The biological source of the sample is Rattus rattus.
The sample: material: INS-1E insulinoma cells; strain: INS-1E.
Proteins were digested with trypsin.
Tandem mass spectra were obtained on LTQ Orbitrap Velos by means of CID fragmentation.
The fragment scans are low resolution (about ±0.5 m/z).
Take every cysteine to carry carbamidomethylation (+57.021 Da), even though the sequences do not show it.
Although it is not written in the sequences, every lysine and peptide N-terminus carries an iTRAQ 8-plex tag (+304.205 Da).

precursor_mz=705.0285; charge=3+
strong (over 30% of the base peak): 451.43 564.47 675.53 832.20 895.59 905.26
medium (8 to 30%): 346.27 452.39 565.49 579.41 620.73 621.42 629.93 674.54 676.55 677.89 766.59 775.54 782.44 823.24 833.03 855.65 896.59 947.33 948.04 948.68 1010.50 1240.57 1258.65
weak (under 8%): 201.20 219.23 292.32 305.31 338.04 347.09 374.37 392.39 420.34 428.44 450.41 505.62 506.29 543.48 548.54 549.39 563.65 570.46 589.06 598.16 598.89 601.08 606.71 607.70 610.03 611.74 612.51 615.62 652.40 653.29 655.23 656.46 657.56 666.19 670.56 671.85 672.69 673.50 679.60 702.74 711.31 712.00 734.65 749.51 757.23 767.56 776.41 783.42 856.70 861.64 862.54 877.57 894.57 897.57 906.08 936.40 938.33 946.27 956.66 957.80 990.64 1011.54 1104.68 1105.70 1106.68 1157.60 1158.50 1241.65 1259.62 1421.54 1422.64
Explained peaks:
451.43: y1 +K
564.47: y2 +L
855.65: y4 +YQ
956.66: y5 +T
610.03: y7^2 +DM[Oxidation]
861.64: y11^2
392.39: b1 +S
782.44: b4 +NM[Oxidation]E
895.59: b5 +I
1010.50: b6 +D
1157.60: b7 +M[Oxidation]
579.41: b7^2
1258.65: b8 +T
629.93: b8^2
775.54: b10^2 +YQ
832.20: b11^2 +L
674.54: y3-H2O
675.53: y3-NH3
1240.57: b8-H2O
766.59: b10-H2O^2
823.24: b11-H2O^2
452.39: y1 13C
565.49: y2 13C
676.55: y3-NH3 13C
783.42: b4 13C
856.70: y4 13C
896.59: b5 13C
957.80: y5 13C
1011.54: b6 13C
1158.50: b7 13C
1259.62: b8 13C
Matches:
#1 SNM[Oxidation]EIDM[Oxidation]TYQLK (0.99)
PTMs: oxidation on M3 and oxidation on M7
Precursor mass error: -2.6 ppm
Intensity explained: 62%
Cleavages seen: 8 of 11
Observed mass: 2112.064 Da